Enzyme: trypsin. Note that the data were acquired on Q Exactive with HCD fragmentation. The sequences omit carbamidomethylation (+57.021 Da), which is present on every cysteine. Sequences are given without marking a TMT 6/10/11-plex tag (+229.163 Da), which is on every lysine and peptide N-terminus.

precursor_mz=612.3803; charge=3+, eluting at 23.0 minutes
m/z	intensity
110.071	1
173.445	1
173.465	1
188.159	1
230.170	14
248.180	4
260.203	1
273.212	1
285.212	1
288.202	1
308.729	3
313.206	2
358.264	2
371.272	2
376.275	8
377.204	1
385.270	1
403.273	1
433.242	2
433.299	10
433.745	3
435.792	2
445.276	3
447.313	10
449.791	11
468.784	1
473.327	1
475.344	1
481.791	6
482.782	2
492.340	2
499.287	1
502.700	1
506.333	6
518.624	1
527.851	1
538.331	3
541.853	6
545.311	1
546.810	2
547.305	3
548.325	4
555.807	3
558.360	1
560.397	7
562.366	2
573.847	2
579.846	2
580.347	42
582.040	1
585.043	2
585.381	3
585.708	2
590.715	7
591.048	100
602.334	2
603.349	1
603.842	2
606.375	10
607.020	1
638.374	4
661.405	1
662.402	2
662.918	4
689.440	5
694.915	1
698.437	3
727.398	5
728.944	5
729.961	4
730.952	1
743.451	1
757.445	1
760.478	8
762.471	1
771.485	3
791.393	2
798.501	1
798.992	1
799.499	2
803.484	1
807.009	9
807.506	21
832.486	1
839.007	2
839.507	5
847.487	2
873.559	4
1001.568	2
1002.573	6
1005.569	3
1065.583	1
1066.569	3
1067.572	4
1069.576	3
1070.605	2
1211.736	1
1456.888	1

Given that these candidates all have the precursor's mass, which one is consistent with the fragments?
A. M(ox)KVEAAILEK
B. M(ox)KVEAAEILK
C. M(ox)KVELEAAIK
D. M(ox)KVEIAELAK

Answer: D

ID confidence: 0.99
Peak annotations: 591.048 [precursor-CH4SO^3], 230.170 [intact tag], 447.313 [y2], 606.375 [precursor-H2O^3], 760.478 [y5], 376.275 [y1], 560.397 [y3], 481.791 [b4^2], 689.440 [y4], 729.961 [y9^2], 873.559 [y6], 638.374 [b7^2], 538.331 [b5^2], 358.264 [y1-H2O], 573.847 [b6^2], 1211.736 [b7-CH4SO], 694.915 [b8^2], 743.451 [y5-NH3], 377.204 [b1]